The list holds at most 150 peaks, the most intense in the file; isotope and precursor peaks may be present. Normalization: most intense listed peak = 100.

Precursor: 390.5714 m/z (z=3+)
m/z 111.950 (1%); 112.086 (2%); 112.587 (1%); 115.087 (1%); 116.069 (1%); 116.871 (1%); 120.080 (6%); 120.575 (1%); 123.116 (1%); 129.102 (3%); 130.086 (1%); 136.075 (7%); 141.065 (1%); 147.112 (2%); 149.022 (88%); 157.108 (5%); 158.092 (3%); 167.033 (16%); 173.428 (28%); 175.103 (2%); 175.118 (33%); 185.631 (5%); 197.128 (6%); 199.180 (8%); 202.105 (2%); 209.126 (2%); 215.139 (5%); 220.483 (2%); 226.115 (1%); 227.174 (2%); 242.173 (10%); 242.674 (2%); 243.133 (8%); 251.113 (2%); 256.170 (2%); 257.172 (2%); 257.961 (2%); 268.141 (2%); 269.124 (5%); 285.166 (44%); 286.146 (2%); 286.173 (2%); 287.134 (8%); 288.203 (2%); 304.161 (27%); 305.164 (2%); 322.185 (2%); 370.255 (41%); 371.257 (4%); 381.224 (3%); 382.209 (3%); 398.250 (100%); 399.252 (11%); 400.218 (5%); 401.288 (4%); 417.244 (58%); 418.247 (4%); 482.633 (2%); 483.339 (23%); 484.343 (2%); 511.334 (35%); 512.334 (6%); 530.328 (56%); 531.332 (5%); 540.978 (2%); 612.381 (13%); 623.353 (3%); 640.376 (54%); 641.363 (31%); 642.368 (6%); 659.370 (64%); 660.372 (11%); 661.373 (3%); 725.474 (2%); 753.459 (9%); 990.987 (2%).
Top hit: RQLIELLER (confidence 99%)
PTMs: none
Formula: C51H92N16O15
Mass error: -0.4 ppm
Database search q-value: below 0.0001
Observed mass: 1168.692 Da
Order not shown by the fragments: R1-Q2
Peak labels:
112.086	imm R-NH3
157.108	y1-H2O
158.092	y1-NH3
175.118	y1
199.180	LI-CO internal
209.126	y3²⁺
215.139	IE-CO internal
227.174	LI internal
243.133	IE internal
256.170	b4²⁺
257.172	a2
268.141	b2-NH3
285.166	b2
287.134	y2-NH3
304.161	y2
305.164	y2 isotope
370.255	a3
371.257	a3 isotope
381.224	b3-NH3
398.250	b3
399.252	b3 isotope
400.218	y3-NH3
417.244	y3
418.247	y3 isotope
483.339	a4
484.343	a4 isotope
511.334	b4
512.334	b4 isotope
530.328	y4
531.332	y4 isotope
612.381	a5
623.353	b5-NH3
640.376	b5
641.363	y5-H2O
642.368	y5-H2O isotope
659.370	y5
660.372	y5 isotope
661.373	y5 2nd isotope
753.459	b6

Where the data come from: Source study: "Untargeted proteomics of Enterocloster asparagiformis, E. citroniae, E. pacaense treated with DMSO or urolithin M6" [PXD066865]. Study of urolithin metabolism by gut Enterocloster species. Cultures of E. asparagiformis, E. citroniae and E. pacaense were treated with urolithin M6 or DMSO vehicle, and untargeted proteomics was used to find proteins induced by the urolithin, leading to a 10-hydroxy urolithin dehydroxylase operon (uxd). Conditions of this sample: material: cell lysate; treatment: vehicle (DMSO); time: 4 h. The protease used was trypsin. Data were collected on Orbitrap Fusion.